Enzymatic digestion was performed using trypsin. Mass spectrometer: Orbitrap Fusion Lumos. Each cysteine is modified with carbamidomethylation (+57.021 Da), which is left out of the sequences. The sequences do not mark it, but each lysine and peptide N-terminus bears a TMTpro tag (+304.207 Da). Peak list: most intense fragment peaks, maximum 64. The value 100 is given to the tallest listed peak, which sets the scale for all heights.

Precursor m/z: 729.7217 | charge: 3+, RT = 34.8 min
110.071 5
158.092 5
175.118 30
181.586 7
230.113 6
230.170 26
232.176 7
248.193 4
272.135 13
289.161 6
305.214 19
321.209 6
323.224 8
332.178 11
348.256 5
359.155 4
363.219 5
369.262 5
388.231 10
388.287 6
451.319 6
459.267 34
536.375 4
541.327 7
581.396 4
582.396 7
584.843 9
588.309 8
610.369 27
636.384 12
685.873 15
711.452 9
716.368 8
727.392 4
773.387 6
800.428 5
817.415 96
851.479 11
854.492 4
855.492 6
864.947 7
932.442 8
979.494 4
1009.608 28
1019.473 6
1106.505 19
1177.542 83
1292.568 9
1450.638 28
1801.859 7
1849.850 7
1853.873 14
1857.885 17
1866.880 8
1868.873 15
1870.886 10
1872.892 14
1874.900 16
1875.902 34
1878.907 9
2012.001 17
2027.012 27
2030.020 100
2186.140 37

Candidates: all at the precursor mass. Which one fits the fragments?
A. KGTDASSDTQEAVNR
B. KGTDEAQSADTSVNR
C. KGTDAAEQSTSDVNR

A, namely KGTDASSDTQEAVNR.

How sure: 0.99
Ions assigned: 817.415 = y7 | 1177.542 = y11 | 459.267 = y4 | 175.118 = y1 | 1450.638 = y14 | 1106.505 = y10 | 305.214 = whole tag | 685.873 = b8++ | 272.135 = y2-NH3 | 388.231 = y3 | 1292.568 = y12 | 584.843 = b6++ | 932.442 = y8 | 588.309 = y5 | 716.368 = y6 | 864.947 = b11++ | 541.327 = b5++ | 289.161 = y2 | 230.113 = internal TQ | 1019.473 = y9 | 158.092 = y1-NH3 | 800.428 = b10++ | 369.262 = b1++ | 727.392 = b9-H2O++ | 359.155 = internal TQE